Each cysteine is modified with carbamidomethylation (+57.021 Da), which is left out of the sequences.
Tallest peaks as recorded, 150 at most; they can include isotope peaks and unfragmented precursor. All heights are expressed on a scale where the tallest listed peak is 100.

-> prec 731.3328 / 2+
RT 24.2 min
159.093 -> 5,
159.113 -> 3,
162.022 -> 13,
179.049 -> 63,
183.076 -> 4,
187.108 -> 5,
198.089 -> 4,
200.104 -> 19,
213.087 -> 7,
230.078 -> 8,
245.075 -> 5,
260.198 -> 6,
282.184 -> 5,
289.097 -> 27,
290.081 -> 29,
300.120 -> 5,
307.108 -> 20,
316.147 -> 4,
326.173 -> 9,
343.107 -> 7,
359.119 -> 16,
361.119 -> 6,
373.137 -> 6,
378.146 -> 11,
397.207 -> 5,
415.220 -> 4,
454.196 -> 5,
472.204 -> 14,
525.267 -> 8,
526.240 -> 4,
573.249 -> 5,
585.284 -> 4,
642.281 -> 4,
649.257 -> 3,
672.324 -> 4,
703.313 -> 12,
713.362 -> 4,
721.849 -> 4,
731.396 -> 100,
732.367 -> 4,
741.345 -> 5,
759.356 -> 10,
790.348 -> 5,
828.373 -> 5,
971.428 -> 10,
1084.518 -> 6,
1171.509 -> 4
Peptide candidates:
1. VSIDEQSPDIAQC, near certain
Theoretical neutral mass: 1460.6453 Da; Explained intensity: 55%; Bonds covered: 8 of 12; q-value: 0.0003; Termini: one end was not made by the enzyme
Explained peaks: 159.113 (a2) | 179.049 (y1) | 187.108 (b2) | 200.104 (int AQ) | 213.087 (int PD) | 282.184 (b3-H2O) | 289.097 (y2-H2O) | 290.081 (y2-NH3) | 300.120 (int SPD) | 307.108 (y2) | 326.173 (int PDI) | 361.119 (y3-NH3) | 373.137 (int DEQ) | 378.146 (y3) | 397.207 (b4-H2O) | 415.220 (b4) | 525.267 (int PDIAQ) | 672.324 (b6) | 703.313 (y6) | 741.345 (b7-H2O) | 759.356 (b7) | 790.348 (y7) | 971.428 (b9) | 1084.518 (b10)

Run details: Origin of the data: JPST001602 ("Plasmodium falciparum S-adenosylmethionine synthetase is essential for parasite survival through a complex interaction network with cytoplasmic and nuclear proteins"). Recorded for this sample: organism: Plasmodium falciparum; strain: NF54; extract: streptavidin pull-down of biotinylated proteins; method: nanoLC-MS/MS Orbitrap Exploris 480 DDA positive mode. Proteolysis: trypsin. The data were collected using HCD fragmentation.